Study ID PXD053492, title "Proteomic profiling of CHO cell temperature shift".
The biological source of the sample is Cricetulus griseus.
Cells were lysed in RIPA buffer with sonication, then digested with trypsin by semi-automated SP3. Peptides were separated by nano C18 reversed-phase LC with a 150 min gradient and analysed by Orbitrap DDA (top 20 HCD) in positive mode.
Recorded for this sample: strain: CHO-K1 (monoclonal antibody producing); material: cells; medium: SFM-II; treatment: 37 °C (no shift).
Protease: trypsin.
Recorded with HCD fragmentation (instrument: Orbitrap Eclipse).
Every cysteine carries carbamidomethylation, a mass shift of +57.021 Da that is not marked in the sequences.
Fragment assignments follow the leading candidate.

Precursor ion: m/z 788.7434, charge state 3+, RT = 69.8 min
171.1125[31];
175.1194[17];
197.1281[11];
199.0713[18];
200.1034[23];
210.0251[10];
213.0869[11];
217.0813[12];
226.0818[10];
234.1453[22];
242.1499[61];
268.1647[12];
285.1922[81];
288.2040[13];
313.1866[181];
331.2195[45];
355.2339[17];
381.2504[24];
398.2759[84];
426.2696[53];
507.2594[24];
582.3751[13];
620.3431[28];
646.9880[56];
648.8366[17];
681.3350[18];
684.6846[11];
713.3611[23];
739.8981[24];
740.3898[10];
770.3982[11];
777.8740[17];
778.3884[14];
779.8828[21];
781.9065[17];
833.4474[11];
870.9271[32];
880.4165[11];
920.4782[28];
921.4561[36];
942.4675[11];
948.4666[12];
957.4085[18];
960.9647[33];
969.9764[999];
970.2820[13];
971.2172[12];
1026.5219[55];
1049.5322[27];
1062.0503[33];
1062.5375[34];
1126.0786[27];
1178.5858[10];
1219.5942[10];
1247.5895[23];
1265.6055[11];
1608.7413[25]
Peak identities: 175.12 (y1) | 331.22 (y2) | 648.84 (y12 2+) | 713.36 (y13 2+) | 777.87 (y14 2+) | 870.93 (y16 2+) | 921.46 (y17 2+) | 969.98 (y18 2+) | 1026.52 (y19 2+) | 1062.05 (y20 2+) | 1126.08 (y22 2+) | 171.11 (b2) | 242.15 (b3) | 313.19 (b4) | 426.27 (b5) | 960.96 (y18-H2O 2+) | 285.19 (a4) | 398.28 (a5) | 197.13 (internal-PV) | 199.07 (internal-ES-H2O) | 200.10 (internal-GAA) | 217.08 (internal-ES)
Hits:
1. LGAAIPTSVEEGPESQGPVVDRR, 99%
Modified residues: none
Calculated monoisotopic mass: 2363.2081 Da
Error: +0.1 ppm
Bond coverage: 12 of 22
Measured neutral mass: 2363.208 Da
Stretches of unproven order: S8-V9, G12-D21